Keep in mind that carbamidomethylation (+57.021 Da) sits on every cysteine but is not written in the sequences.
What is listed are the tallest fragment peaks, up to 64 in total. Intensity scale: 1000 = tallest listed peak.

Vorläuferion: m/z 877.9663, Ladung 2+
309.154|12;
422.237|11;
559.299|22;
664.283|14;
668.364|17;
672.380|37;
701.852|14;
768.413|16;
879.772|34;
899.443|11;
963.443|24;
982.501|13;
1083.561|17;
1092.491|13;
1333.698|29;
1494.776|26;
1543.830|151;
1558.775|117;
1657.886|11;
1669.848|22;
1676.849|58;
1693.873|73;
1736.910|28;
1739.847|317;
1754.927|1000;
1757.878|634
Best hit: PNPIHLTVDTGLQHGR, probable
Modified residues: none; Theoretical neutral mass: 1753.9224 Da; Error: -2.5 ppm; Bond coverage: 8 of 15; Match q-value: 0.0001; Species: Mus musculus; Stretches of unproven order: V8-D9, T10-R16
Marked peaks: 309.15 b3, 422.24 b4, 559.30 b5, 672.38 b6, 768.41 y7, 982.50 y9, 1083.56 y10, 1333.70 y12, 1543.83 y14, 1657.89 y15, 1754.93 prec

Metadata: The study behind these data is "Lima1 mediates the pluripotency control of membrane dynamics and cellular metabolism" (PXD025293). Organism(s): Mus musculus. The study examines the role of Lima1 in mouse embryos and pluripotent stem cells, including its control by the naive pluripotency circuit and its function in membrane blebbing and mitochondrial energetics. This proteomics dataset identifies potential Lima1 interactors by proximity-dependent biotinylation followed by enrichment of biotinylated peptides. Sample details: treatment: proximity-dependent biotinylation of Lima1 interactors; extract: anti-biotin antibody enrichment of biotinylated peptides. Enzyme: trypsin. Acquired on timsTOF Pro. The software merged each recognised isotope cluster into one peak at charge 1.